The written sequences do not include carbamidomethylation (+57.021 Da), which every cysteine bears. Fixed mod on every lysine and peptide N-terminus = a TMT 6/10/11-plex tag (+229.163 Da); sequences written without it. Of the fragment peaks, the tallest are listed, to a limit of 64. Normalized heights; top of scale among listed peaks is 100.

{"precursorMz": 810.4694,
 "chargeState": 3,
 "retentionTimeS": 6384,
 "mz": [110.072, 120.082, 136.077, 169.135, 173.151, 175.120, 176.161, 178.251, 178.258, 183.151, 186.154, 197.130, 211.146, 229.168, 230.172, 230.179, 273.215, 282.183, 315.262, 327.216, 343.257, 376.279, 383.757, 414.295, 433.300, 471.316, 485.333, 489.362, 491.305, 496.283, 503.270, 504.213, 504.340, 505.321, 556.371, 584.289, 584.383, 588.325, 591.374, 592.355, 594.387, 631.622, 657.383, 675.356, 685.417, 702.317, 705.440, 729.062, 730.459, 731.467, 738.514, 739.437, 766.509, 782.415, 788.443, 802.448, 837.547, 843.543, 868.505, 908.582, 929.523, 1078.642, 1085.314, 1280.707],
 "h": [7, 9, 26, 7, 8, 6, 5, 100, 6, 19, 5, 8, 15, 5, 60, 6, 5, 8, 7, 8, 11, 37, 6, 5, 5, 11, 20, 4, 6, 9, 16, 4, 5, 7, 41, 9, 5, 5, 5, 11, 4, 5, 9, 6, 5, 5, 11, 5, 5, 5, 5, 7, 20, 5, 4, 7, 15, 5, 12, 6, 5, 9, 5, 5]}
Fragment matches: 230.172 -> tag ion; 556.371 -> b4; 376.279 -> y1; 136.077 -> imm. Y; 766.509 -> b6; 485.333 -> b3; 837.547 -> b7; 868.505 -> y5; 592.355 -> y3; 705.440 -> y4; 343.257 -> b1; 1078.642 -> y7; 282.183 -> internal APL; 315.262 -> a1; 908.582 -> b8; 491.305 -> y2; 738.514 -> a6; 414.295 -> b2; 1280.707 -> b11
Potential peptides:
* LAAAPLAAQEDAPIYLTDK (confidence 0.99)
Modifications: only the fixed ones | Calculated mass: 2428.3619 Da | Explained intensity: 44% | Backbone bonds with an ion: 14 of 18 | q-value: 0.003 | Protein match: Putative cell wall binding repeat 2-containing protein (Dhaf_4483, B8FWI6) | Location: 71-89 | Taxon: Desulfitobacterium hafniense | Observed mass: 2428.386 Da | Residues whose order the peaks leave open: P5-L6, Q9-D11, P13-I14

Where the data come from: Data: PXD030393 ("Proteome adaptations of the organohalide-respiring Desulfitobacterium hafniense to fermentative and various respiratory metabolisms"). The biological material was derived from Desulfitobacterium hafniense DCB-2. Conditions of this sample: strain: DCB-2; material: cells; extract: OFF-Gel peptide fraction; fraction: 01. The protease here was trypsin. Instrument: Orbitrap Fusion Lumos (fragmentation by HCD).